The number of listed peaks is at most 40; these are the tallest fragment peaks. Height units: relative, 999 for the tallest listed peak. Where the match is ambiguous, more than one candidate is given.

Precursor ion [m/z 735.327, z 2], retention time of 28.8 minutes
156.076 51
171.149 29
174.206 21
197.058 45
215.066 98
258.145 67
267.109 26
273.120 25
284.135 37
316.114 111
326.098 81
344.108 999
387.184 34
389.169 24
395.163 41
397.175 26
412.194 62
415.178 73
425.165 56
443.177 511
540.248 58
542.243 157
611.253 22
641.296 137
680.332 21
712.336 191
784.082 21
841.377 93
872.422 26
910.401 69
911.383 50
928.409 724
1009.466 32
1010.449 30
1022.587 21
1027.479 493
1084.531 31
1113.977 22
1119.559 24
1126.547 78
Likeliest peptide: [Acetyl]-DGEVVSEATQQQH
Confidence: 99%
Chemical formula: C59H92N18O26
Calculated monoisotopic mass: 1468.6430 Da
Share of listed intensity explained: 92%
Backbone bonds with an ion: 11 of 12
What each peak is: y1 156.076, y2 284.135, y3 412.194, y4 540.248, y5 641.296, y6 712.336, y7 841.377, y8 928.409, y9 1027.479, y10 1126.547, b2 215.066, b3 344.108, b4 443.177, b5 542.243, y2-NH3 267.109, y3-NH3 395.163, y8-H2O 910.401, y8-NH3 911.383, y9-H2O 1009.466, y9-NH3 1010.449, b2-H2O 197.058, b3-H2O 326.098, b4-H2O 425.165, a3 316.114, a4 415.178, VSEA internal 387.184

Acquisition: The sample comes from Homo sapiens. The method of fragmentation was HCD.